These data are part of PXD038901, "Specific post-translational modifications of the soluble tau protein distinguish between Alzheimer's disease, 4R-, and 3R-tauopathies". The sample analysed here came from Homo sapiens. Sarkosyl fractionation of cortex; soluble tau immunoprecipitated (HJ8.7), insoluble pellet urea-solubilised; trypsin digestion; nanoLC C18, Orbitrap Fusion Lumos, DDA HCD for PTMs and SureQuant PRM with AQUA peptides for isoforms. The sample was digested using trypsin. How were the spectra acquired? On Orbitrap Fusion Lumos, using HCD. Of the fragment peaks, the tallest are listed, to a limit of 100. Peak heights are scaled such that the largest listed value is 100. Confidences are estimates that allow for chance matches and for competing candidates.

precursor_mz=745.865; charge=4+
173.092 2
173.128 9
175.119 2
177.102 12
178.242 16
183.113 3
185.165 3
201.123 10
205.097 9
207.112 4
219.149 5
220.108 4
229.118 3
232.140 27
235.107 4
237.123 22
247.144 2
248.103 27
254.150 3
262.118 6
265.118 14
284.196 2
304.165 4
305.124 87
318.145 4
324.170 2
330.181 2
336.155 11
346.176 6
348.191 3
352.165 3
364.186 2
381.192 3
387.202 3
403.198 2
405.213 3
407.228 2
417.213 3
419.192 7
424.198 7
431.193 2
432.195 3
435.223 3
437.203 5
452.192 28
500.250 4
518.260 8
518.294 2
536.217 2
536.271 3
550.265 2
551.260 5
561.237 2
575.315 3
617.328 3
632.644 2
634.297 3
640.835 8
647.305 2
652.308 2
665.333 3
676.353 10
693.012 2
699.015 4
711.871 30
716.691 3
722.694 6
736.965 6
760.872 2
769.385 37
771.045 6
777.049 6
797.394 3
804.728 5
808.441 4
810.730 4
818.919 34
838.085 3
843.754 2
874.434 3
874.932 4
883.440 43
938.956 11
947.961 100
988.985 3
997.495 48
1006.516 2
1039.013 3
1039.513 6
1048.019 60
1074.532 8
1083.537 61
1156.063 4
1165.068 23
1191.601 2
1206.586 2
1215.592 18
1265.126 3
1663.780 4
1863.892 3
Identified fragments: y1 +R (175.119); y2 +G (232.140); y7 (808.441); y9++ +AR (518.294); y10++ +N (575.315); y11++ +M (640.835); y12++ +A (676.353); y13++ +A (711.871); y14++ +D (769.385); y15++ +V (818.919); y16++ +E (883.440); y17++ +E (947.961); y18++ +V (997.495); y18+++ (665.333); y19++ +T (1048.019); y19+++ (699.015); y20++ +A (1083.537); y20+++ (722.694); y21++ +Y (1165.068); y21+++ (777.049); y22++ +T (1215.592); y22+++ (810.730); y23++ +V (1265.126); y23+++ (843.754); b2 +[Carbamyl]-GF (248.103); b3 +G (305.124); b4 +F (452.192); b5 +V (551.260); b6 +T (652.308); y14-NH3++ (760.872); y16-H2O++ (874.434); y16-NH3++ (874.932); y17-H2O++ (938.956); y18-NH3++ (988.985); y19-H2O++ (1039.013); y19-NH3++ (1039.513); y20-H2O++ (1074.532); y21-H2O++ (1156.063); y22-H2O++ (1206.586); b6-H2O (634.297); a2 (220.108); a4 (424.198); internal AT (173.092); internal VT-CO (173.128); internal FG-CO (177.102); internal VT-H2O (183.113); internal VT (201.123); internal FG (205.097); internal YA-CO (207.112); internal FV-CO (219.149); internal VE (229.118); internal YA (235.107); internal TY-CO (237.123); internal FV (247.144); internal TY (265.118); internal GFV (304.165); internal TYA-H2O (318.145); internal FVT-H2O (330.181); internal TYA (336.155); internal VTY-H2O (346.176); internal FVT (348.191); internal FGF (352.165); internal VTY (364.186); internal GFVT (405.213); internal VTYA (435.223); internal TYAT (437.203)
Peptide: [Carbamyl]-GFGFVTYATVEEVDAAMNARPHKVDGR (highly likely, 85%)
Elemental formula: C130H198N38O41S; Monoisotopic mass: 2979.4297 Da; Bonds covered: 20 of 26; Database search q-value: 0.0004; Neutral mass: 2979.431 Da; Order not fixed by the main ion series: G1-F2, A19-R20, P21-D25